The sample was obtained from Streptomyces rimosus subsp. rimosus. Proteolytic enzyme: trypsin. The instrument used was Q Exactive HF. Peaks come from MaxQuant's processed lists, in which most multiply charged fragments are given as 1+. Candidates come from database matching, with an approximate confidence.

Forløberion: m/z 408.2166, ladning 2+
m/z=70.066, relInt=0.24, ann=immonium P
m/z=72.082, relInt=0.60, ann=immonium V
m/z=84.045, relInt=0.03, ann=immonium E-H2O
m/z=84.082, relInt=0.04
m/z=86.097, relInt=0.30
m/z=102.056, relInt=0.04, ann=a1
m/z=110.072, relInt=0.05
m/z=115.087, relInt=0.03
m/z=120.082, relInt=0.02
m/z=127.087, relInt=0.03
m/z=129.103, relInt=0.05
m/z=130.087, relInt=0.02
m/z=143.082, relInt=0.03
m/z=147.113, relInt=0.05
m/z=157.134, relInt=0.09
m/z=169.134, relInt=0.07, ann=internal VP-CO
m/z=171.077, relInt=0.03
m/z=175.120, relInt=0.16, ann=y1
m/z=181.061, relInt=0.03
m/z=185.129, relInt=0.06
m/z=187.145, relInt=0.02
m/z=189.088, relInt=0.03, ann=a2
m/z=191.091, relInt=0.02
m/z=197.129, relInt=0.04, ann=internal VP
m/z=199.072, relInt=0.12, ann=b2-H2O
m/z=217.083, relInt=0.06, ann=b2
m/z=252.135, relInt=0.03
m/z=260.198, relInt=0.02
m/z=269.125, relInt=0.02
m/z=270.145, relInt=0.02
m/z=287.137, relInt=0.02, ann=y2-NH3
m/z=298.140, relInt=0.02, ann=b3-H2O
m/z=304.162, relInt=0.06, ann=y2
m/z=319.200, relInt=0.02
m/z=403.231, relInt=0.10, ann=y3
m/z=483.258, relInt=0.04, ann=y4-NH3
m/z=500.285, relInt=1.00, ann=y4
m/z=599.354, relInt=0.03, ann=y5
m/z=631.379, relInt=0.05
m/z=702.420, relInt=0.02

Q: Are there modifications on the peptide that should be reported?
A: Negative.

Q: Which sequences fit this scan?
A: ESVPVER
Confidence: 0.99
Could also be: nothing close

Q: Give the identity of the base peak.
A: Ion y4 is the peak at m/z 500.285: the last 4 residues (PVER), charge 1+.